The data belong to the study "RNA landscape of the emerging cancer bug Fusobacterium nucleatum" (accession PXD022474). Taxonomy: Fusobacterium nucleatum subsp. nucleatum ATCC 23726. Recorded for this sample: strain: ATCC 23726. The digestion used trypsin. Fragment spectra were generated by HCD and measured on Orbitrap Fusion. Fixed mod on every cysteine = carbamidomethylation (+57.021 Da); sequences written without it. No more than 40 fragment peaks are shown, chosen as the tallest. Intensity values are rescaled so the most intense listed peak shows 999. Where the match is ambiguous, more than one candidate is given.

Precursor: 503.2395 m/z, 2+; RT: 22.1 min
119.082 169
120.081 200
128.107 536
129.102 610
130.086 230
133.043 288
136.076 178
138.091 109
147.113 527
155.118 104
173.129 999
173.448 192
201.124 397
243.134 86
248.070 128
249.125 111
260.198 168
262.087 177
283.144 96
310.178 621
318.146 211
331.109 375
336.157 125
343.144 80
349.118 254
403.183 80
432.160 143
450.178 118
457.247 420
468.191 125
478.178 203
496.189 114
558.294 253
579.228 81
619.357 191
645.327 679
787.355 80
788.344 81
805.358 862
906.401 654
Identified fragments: 147.113: y1 | 310.178: y2 | 457.247: y3 | 558.294: y4 | 645.327: y5 | 805.358: y6 | 403.183: y6^2 | 906.401: y7 | 201.124: b2 | 129.102: y1-H2O | 130.086: y1-NH3 | 787.355: y6-H2O | 343.144: b3-H2O | 173.129: a2 | 248.070: int. CS | 249.125: int. TF | 262.087: int. TC | 318.146: int. STF-H2O | 331.109: int. TCS-H2O | 336.157: int. STF | 349.118: int. TCS | 496.189: int. CSTF | 120.081: immonium F | 133.043: immonium C(cam) | 136.076: immonium Y
Best match: VTCSTFYK
Reliability: 99%
Modifications: only the fixed ones | Precursor mass error: +0.7 ppm | Share of listed intensity explained: 78% | From protein: ROK family protein (xylR, D5RDU4) | Position in protein: 257-264 | Organism: Fusobacterium nucleatum | Precursor neutral mass: 1004.464 Da | Residues whose order the peaks leave open: none